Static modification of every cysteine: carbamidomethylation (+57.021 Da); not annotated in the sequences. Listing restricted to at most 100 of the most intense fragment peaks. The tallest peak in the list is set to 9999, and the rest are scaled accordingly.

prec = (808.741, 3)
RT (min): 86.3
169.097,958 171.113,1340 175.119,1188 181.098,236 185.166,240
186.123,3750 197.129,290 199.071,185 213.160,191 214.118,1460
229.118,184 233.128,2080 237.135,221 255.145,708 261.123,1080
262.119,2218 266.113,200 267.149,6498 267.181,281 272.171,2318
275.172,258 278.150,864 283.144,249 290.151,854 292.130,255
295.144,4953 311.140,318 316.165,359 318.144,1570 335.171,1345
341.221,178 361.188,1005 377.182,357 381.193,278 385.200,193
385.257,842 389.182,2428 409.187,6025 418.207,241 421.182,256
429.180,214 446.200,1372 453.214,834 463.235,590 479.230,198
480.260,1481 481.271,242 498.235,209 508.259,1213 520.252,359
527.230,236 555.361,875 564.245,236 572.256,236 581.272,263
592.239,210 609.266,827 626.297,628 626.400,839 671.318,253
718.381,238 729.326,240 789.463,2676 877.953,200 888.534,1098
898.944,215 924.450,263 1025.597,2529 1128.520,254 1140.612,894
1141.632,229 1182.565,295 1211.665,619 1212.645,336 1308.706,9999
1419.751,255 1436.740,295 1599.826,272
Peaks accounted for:
175.119: y1 +R
272.171: y2 +P
385.257: y3 +I
555.361: y5 +AV
626.400: y6 +A
789.463: y7 +Y
888.534: y8 +V
1025.597: y9 +H
1140.612: y10 +D
1211.665: y11 +A
1308.706: y12 +P
1599.826: y14 +YQ
295.144: b2 +FF
409.187: b3 +N
508.259: b4 +V
671.318: b5 +Y
255.145: y2-NH3
1419.751: y13-NH3
267.149: a2
381.193: a3
480.260: a4
169.097: int. PA
171.113: int. AV
185.166: int. VI-CO
186.123: int. NV-CO
213.160: int. VI
214.118: int. NV
233.128: int. PY-CO
237.135: int. HV
261.123: int. PY
262.119: int. FN
292.130: int. YQ
318.144: int. YGP
361.188: int. FNV
377.182: int. NVY
389.182: int. PYQ
421.182: int. PADH
446.200: int. GPYQ
520.252: int. PADHV
Candidates, best first:
1) FFNVYGPYQPADHVYAAVIPR | secure, 99%
Modified residues: none
Formula: C117H162N28O29
Calculated mass: 2423.2063 Da
Matched intensity: 83%
Cleavages seen: 16 of 20
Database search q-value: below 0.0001

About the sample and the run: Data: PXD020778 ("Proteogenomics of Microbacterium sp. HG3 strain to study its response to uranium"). The sample analysed here came from Microbacterium sp. Recorded for this sample: strain: HG3. Digested with trypsin. Run on Q Exactive HF.